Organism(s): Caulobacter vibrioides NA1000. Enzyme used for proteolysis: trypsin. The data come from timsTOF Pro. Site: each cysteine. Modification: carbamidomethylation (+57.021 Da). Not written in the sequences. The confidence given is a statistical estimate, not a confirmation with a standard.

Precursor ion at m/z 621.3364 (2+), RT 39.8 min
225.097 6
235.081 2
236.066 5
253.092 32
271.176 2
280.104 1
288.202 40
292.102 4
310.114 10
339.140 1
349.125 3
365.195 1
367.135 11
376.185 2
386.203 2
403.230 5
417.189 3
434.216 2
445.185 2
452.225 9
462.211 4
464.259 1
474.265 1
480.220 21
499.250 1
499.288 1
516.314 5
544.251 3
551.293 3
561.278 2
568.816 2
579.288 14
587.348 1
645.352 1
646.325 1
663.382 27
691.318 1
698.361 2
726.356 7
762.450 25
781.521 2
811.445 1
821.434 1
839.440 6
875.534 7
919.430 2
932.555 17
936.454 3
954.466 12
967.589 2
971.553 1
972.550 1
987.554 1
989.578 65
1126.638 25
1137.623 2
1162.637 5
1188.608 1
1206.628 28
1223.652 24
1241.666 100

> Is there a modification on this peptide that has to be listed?
No, nothing to report.

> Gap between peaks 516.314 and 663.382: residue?
The observed gap, 147.068, agrees with the residue mass of phenylalanine (F), 147.068.

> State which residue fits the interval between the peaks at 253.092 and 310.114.
For a gap of 57.022, the match is glycine (G), with residue mass 57.021.

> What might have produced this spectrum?
DHGGLVFIDLR, 0.99

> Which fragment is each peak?
1241.666 p; 989.578 y9; 288.202 y2; 253.092 b2; 663.382 y5; 762.450 y6; 1126.638 y10; 480.220 b5; 932.555 y8; 579.288 b6; 954.466 b9; 367.135 b4; 310.114 b3; 452.225 a5; 726.356 b7; 875.534 y7; 225.097 a2; 839.440 b8; 516.314 y4; 403.230 y3; 292.102 b3-H2O; 462.211 b5-H2O; 551.293 a6; 349.125 b4-H2O; 936.454 b9-H2O; 235.081 b2-H2O; 271.176 y2-NH3; 386.203 y3-NH3; 561.278 b6-H2O; 376.185 int. FID; 698.361 a7; 811.445 a8; 972.550 y9-NH3; 339.140 a4; 499.288 y4-NH3; 365.195 int. HGGL; 821.434 b8-H2O

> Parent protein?
Aspartate--tRNA(Asp/Asn) ligase (aspS, Q9A734), residues 32 to 42.

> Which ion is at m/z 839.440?
That peak, m/z 839.440, is b8: the first 8 residues (DHGGLVFI), charge 1+.